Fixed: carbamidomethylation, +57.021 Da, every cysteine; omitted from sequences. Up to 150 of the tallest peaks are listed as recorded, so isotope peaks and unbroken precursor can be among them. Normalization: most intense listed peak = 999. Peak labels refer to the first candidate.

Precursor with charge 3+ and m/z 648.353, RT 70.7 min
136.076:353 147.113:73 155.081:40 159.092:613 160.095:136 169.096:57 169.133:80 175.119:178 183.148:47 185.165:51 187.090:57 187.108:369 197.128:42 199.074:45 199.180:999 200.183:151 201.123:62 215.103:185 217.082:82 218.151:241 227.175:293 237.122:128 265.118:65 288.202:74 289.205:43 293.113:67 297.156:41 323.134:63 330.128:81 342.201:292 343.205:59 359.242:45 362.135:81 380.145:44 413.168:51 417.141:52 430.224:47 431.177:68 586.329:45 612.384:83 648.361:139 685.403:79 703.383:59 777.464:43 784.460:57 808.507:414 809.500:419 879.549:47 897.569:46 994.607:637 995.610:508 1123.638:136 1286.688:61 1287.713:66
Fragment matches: y1 +K at 147.113 | y2 +A at 218.151 | y4 +PN(deam) at 430.224 | y5 +R at 586.329 | y6 +V at 685.403 | y7 +V at 784.460 | y8 +L at 897.569 | y9 +P at 994.607 | y10 +E at 1123.638 | y11 +Y at 1286.688 | b2 +LI at 227.175 | b3 +D at 342.201 | y2-NH3 at 201.123 | a2 at 199.180 | internal DV-CO at 187.108 | internal DV at 215.103 | internal DT at 217.082 | internal TY-CO at 237.122 | internal TY at 265.118 | internal YE at 293.113 | internal DVD at 330.128 | internal DTY-H2O at 362.135 | internal DTY at 380.145 | internal DVDT at 431.177 | Imm-Y at 136.076 | a2 M+1 at 200.183 | b3 M+1 at 343.205 | y9 M+1 at 995.610
Candidate peptides:
1. LIDVDTYEPLVVRPN(deam)AK (confidence 95%)
Elemental formula: C88H143N21O28
Cleavages seen: 12 of 16
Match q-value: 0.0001
Precursor neutral mass: 1942.037 Da
Residues whose order the peaks leave open: V4-T6, P14-N15

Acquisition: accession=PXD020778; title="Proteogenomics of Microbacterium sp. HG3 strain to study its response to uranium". The sample was taken from Microbacterium sp. Recorded for this sample: strain: HG3. Proteins were proteolysed with trypsin. The experiment used Q Exactive HF as its mass spectrometer.